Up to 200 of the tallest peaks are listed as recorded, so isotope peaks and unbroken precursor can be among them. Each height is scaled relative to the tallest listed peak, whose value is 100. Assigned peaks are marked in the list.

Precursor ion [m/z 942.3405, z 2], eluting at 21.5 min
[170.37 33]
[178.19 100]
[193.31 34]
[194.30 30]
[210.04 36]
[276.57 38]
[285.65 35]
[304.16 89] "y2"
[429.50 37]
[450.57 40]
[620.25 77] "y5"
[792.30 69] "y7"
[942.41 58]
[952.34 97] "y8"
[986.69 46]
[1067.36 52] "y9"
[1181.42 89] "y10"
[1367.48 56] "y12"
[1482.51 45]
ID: LEC[Carbamidomethyl]NGENDC[Carbamidomethyl]GDNSDER (prob. 0.90)
Monoisotopic mass: 1882.6694 Da; Species: Homo sapiens; Measured neutral mass: 1882.666 Da; Residues the ladder does not order: L1-N4, G5-E6, G10-D11, N12-D14, E15-R16

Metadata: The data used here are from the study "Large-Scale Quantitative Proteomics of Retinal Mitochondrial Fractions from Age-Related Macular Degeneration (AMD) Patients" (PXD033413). The sample was obtained from Homo sapiens. Recorded for this sample: material: retinal pigment epithelium, organelle-enriched fraction; clinical group: no AMD (Minnesota Grading System stage 1). Proteolytic enzyme: trypsin. For these measurements the instrument was Orbitrap Fusion Lumos.